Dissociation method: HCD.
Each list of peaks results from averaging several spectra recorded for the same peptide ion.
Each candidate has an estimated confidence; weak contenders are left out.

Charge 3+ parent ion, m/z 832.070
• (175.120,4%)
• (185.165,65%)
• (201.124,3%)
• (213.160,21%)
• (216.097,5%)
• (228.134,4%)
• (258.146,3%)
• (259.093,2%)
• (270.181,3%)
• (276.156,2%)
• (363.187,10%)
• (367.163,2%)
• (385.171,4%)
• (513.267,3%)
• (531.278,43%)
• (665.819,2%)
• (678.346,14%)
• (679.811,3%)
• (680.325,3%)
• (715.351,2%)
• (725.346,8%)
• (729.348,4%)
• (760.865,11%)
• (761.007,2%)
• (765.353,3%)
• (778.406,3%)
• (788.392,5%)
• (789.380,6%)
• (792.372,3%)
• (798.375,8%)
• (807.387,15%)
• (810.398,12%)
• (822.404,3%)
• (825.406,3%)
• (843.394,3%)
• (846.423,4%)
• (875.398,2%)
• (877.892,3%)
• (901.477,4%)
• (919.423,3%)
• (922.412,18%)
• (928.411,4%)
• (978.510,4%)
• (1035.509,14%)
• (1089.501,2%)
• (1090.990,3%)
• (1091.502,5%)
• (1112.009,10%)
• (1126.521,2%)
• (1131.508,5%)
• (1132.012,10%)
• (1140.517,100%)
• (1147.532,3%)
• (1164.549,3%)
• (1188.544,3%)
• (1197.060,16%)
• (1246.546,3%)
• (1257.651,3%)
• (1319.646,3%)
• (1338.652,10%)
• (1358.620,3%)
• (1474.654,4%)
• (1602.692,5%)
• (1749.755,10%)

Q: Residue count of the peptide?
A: 23 amino acid residues.

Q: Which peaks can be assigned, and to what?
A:
- a2, 185.165
- internal VT, 201.124
- b2, 213.160
- y2-H2O, 258.146
- internal EE, 259.093
- b3, 270.181
- y2, 276.156
- y3, 363.187
- internal PASE, 385.171
- y5-H2O, 513.267
- y5, 531.278
- y6, 678.346
- y12 2+, 725.346
- y13 2+, 760.865
- y7-H2O, 789.380
- y7, 807.387
- y14 2+, 810.398
- y8, 922.412
- y9, 1035.509
- y10, 1164.549

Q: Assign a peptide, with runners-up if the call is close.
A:
1. VLGCQAVTCVAREELDEFPASEK, 99%